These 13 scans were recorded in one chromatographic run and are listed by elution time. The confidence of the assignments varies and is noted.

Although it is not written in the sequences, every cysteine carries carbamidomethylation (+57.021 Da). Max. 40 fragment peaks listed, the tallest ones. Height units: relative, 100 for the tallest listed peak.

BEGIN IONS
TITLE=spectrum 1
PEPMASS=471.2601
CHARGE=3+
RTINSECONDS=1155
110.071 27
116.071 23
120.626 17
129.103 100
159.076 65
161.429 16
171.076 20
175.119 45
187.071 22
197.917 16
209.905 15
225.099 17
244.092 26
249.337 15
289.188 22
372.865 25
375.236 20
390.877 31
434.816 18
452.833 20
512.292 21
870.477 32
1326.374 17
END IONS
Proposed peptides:
1. DAGVAKGTSLHSLR	90%
Precursor error: +0.4 ppm
Backbone bonds with an ion: 6 of 13
Interpreted peaks: 175.119 [y1], 375.236 [y3], 512.292 [y4], 870.477 [y8], 187.071 [b2], 244.092 [b3], 159.076 [a2], 225.099 [internal-HS], 110.071 [imm. H]

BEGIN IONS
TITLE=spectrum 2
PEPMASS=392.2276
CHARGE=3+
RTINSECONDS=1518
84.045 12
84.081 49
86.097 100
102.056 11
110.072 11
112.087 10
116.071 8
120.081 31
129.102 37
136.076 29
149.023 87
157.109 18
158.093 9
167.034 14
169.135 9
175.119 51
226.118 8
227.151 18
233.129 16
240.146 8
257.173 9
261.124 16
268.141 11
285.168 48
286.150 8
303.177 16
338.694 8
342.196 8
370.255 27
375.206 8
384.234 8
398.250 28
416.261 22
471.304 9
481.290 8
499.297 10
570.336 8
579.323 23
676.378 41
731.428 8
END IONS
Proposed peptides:
1. RQLTPYIQR	99%
Precursor error: -0.7 ppm
Backbone bonds with an ion: 7 of 8
Interpreted peaks: 175.119 [y1], 303.177 [y2], 416.261 [y3], 579.323 [y4], 676.378 [y5], 338.694 [y5 2+], 285.168 [b2], 398.250 [b3], 499.297 [b4], 157.109 [y1-H2O], 158.093 [y1-NH3], 286.150 [y2-NH3], 268.141 [b2-NH3], 481.290 [b4-H2O], 257.173 [a2], 370.255 [a3], 471.304 [a4], 233.129 [internal-PY-CO], 261.124 [internal-PY], 84.045 [imm. Q-NH3], 86.097 [imm. L/I], 112.087 [imm. R-NH3], 136.076 [imm. Y]

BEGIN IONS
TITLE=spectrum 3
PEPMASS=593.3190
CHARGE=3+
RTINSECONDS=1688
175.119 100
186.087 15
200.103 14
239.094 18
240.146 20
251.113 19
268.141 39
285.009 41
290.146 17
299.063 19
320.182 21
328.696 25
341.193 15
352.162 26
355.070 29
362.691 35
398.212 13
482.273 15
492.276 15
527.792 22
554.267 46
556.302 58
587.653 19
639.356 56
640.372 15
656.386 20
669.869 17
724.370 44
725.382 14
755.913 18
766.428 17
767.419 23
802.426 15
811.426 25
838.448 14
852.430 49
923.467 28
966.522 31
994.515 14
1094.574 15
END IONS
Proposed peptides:
1. [-17.0265]-QRTANLGAGAAQPLRDR	99%
Precursor error: +0.5 ppm
Backbone bonds with an ion: 12 of 16
Interpreted peaks: 175.119 [y1], 290.146 [y2], 656.386 [y5], 328.696 [y5 2+], 492.276 [y9 2+], 527.792 [y10 2+], 556.302 [y11 2+], 669.869 [y13 2+], 755.913 [y15 2+], 268.141 [b2], 554.267 [b5], 724.370 [b7], 362.691 [b7 2+], 398.212 [b8 2+], 852.430 [b9], 923.467 [b10], 994.515 [b11], 802.426 [b16 2+], 639.356 [y5-NH3], 320.182 [y5-NH3 2+], 766.428 [y6-H2O], 767.419 [y6-NH3], 838.448 [y7-NH3], 966.522 [y9-NH3], 1094.574 [y11-NH3], 251.113 [b2-NH3], 352.162 [b3-NH3], 240.146 [a2], 341.193 [a3], 587.653 [precursor-NH3 3+], 186.087 [internal-AN], 200.103 [internal-AQ], 482.273 [internal-PLRD]

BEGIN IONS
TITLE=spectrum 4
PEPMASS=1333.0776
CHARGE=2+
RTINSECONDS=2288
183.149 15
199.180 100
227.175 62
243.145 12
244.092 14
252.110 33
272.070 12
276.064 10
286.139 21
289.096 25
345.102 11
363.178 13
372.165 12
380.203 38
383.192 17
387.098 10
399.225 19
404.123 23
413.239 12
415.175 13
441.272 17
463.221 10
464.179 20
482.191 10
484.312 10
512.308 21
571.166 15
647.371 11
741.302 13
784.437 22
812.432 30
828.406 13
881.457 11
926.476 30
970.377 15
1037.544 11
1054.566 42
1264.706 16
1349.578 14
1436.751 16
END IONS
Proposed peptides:
1. LIVDAYHNKPIGDQDDNDCQDGY	90%
Precursor error: +0.3 ppm
Backbone bonds with an ion: 9 of 22
Interpreted peaks: 482.191 [y4], 227.175 [b2], 441.272 [b4], 512.308 [b5], 812.432 [b7], 926.476 [b8], 1054.566 [b9], 1264.706 [b11], 1436.751 [b13], 464.179 [y4-H2O], 1037.544 [b9-NH3], 199.180 [a2], 484.312 [a5], 784.437 [a7], 243.145 [internal-NK], 244.092 [internal-DQ], 252.110 [internal-HN], 276.064 [internal-DC], 286.139 [internal-VDA], 289.096 [internal-CQ], 345.102 [internal-DDN], 372.165 [internal-AYH], 380.203 [internal-HNK], 383.192 [internal-PIGD], 399.225 [internal-IVDA], 404.123 [internal-DCQ], 415.175 [internal-YHN]

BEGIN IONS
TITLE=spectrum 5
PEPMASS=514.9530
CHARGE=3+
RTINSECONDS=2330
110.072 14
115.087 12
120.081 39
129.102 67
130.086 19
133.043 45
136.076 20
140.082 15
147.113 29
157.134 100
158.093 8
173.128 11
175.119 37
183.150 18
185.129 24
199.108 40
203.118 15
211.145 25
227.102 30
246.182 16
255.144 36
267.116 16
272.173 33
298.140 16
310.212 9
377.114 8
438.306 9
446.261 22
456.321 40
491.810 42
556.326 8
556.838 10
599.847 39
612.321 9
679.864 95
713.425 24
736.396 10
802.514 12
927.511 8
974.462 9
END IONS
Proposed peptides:
1. ALCSELRGTVAIPR	99%
Precursor error: +1.5 ppm
Backbone bonds with an ion: 8 of 13
Interpreted peaks: 175.119 [y1], 272.173 [y2], 713.425 [y7], 491.810 [y9 2+], 556.326 [y10 2+], 599.847 [y11 2+], 679.864 [y12 2+], 736.396 [y13 2+], 185.129 [b2], 158.093 [y1-NH3], 255.144 [y2-NH3], 157.134 [a2], 183.150 [internal-IP-CO], 211.145 [internal-IP], 377.114 [internal-CSE], 133.043 [imm. C(cam)]

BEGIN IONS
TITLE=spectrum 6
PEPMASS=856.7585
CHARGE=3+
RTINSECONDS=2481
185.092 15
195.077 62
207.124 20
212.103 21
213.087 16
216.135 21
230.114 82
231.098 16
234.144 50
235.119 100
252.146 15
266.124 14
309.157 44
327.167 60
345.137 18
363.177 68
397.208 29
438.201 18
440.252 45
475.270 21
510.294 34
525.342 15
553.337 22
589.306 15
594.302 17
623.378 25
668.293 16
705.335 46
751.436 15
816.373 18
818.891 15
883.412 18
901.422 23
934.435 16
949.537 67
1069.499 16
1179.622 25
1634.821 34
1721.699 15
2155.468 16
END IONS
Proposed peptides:
1. TQDGGLPHQPAGTETEPTQLLYSK	90%
Precursor error: +1.3 ppm
Backbone bonds with an ion: 10 of 23
Interpreted peaks: 234.144 [y2], 397.208 [y3], 510.294 [y4], 623.378 [y5], 751.436 [y6], 949.537 [y8], 475.270 [y8 2+], 1179.622 [y10], 1634.821 [y15], 230.114 [b2], 345.137 [b3], 934.435 [b9], 216.135 [y2-H2O], 212.103 [b2-H2O], 213.087 [b2-NH3], 309.157 [internal-PTQ-H2O], 327.167 [internal-PTQ], 363.177 [internal-PHQ], 440.252 [internal-PTQL], 553.337 [internal-PTQLL]

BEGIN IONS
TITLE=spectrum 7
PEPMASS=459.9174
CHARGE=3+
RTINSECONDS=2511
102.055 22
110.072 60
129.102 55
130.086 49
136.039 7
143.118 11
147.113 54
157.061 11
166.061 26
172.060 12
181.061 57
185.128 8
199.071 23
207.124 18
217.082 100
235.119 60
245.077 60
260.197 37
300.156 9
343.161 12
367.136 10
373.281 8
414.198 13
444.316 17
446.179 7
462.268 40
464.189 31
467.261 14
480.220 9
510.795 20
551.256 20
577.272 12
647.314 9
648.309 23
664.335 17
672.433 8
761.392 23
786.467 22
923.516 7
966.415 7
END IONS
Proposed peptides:
1. DEIPHNDIALLK	99%
Precursor error: +0.3 ppm
Backbone bonds with an ion: 9 of 11
Interpreted peaks: 147.113 [y1], 260.197 [y2], 373.281 [y3], 444.316 [y4], 672.433 [y6], 786.467 [y7], 923.516 [y8], 462.268 [y8 2+], 510.795 [y9 2+], 245.077 [b2], 129.102 [y1-H2O], 130.086 [y1-NH3], 551.256 [b10-NH3 2+], 217.082 [a2], 185.128 [internal-IA], 207.124 [internal-PH-CO], 235.119 [internal-PH], 300.156 [internal-DIA], 343.161 [internal-NDI], 367.136 [internal-HND], 414.198 [internal-NDIA], 464.189 [internal-PHND], 480.220 [internal-HNDI], 577.272 [internal-PHNDI], 648.309 [internal-PHNDIA], 102.055 [imm. E], 110.072 [imm. H]

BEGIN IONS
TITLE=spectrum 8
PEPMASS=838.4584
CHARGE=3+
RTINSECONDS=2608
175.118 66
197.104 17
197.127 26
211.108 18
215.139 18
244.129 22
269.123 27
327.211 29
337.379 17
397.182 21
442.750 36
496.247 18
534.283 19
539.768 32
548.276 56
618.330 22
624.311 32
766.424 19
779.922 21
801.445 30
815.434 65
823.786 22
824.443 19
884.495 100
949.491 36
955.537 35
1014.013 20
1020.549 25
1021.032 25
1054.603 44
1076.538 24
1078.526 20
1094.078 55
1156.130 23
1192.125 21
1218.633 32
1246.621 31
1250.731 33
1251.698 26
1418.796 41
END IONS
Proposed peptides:
1. LGRFCGTFRPAPVVAPGNQVTLR	90%
Precursor error: +1.9 ppm
Backbone bonds with an ion: 9 of 22
Interpreted peaks: 175.118 [y1], 884.495 [y8], 442.750 [y8 2+], 955.537 [y9], 1054.603 [y10], 1250.731 [y12], 1418.796 [y14], 1020.549 [y19 2+], 1094.078 [y20 2+], 327.211 [b3], 548.276 [b9 2+], 779.922 [b14 2+], 815.434 [b15 2+], 949.491 [b18 2+], 1192.125 [y22-NH3 2+], 1078.526 [b9-NH3], 539.768 [b9-NH3 2+], 1246.621 [b11-NH3], 197.127 [internal-PV], 215.139 [internal-TL], 269.123 [internal-PGN], 397.182 [internal-PGNQ], 496.247 [internal-PGNQV]

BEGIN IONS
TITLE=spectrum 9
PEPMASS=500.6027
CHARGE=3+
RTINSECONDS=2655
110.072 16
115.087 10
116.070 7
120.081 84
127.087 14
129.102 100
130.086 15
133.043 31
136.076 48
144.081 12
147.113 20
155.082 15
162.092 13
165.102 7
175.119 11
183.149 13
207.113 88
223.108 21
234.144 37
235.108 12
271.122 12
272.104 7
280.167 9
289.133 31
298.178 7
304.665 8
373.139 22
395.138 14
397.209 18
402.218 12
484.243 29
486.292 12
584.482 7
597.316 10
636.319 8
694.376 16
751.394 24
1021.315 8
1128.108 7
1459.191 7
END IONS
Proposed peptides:
1. SFCKILGPLSYSK	99%
Precursor error: +0.6 ppm
Backbone bonds with an ion: 10 of 12
Interpreted peaks: 147.113 [y1], 234.144 [y2], 397.209 [y3], 484.243 [y4], 597.316 [y5], 694.376 [y6], 751.394 [y7], 235.108 [b2], 395.138 [b3], 636.319 [b5], 129.102 [y1-H2O], 130.086 [y1-NH3], 207.113 [a2], 127.087 [internal-GP-CO], 155.082 [internal-GP], 280.167 [internal-PLS-H2O], 289.133 [internal-CK], 298.178 [internal-PLS], 402.218 [internal-CKI], 120.081 [imm. F], 133.043 [imm. C(cam)], 136.076 [imm. Y]

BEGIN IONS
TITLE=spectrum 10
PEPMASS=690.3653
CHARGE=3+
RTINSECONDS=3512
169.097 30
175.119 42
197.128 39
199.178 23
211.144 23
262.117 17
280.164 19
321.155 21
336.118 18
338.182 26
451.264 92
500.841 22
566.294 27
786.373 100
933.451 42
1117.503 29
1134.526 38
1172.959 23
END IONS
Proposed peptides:
1. APVNKLAAAVSNFGYDLYR	90%
Precursor error: -0.1 ppm
Backbone bonds with an ion: 8 of 18
Interpreted peaks: 175.119 [y1], 338.182 [y2], 451.264 [y3], 566.294 [y4], 786.373 [y6], 933.451 [y7], 1134.526 [y9], 169.097 [b2], 321.155 [y2-NH3], 1117.503 [y9-NH3], 197.128 [internal-PV], 262.117 [internal-NF], 336.118 [internal-GYD]

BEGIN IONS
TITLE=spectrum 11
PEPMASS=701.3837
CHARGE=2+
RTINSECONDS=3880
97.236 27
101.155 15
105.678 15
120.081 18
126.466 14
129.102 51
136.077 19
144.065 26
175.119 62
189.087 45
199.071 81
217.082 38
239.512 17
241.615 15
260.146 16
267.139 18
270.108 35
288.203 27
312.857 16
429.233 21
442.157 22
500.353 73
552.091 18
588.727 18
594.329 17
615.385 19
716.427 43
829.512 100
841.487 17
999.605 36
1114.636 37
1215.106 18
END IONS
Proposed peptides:
1. DTADGILTDVILR	99%
Precursor error: +1.2 ppm
Backbone bonds with an ion: 9 of 12
Interpreted peaks: 175.119 [y1], 288.203 [y2], 500.353 [y4], 615.385 [y5], 716.427 [y6], 829.512 [y7], 999.605 [y9], 1114.636 [y10], 217.082 [b2], 199.071 [b2-H2O], 270.108 [b3-H2O], 442.157 [b5-H2O], 189.087 [a2], 429.233 [internal-LTDV]

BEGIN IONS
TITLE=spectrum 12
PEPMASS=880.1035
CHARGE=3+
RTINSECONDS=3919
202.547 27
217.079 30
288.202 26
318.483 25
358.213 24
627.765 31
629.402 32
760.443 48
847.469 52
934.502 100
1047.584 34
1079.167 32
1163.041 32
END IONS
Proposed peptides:
1. TKDLQAICGLSCDELSSMVLELR	90%
Precursor error: +2.8 ppm
Backbone bonds with an ion: 6 of 22
Interpreted peaks: 288.202 [y2], 629.402 [y5], 760.443 [y6], 847.469 [y7], 934.502 [y8], 1047.584 [y9]

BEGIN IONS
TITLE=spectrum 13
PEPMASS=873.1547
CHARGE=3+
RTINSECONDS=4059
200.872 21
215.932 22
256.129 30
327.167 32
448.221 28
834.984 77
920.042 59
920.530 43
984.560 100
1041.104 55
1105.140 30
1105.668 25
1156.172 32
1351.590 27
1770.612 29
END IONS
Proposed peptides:
1. [-17.0265]-QVPTGALEGLPALKELQLSRNPFR	60%
2. none of these	40%
Interpreted peaks: 834.984 [y14 2+], 920.042 [y16 2+], 984.560 [y17 2+], 1041.104 [y18 2+], 1105.140 [y20 2+], 448.221 [b5-H2O], 256.129 [internal-PTG], 327.167 [internal-PTGA]

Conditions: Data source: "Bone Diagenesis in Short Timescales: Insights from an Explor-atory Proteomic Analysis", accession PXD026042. The sample originates from Rattus rattus. Sample conditions: material: limb bone; extract: acid-insoluble guanidine hydrochloride extract. Proteins were subjected to digestion with trypsin. The spectra were recorded on Q Exactive HF.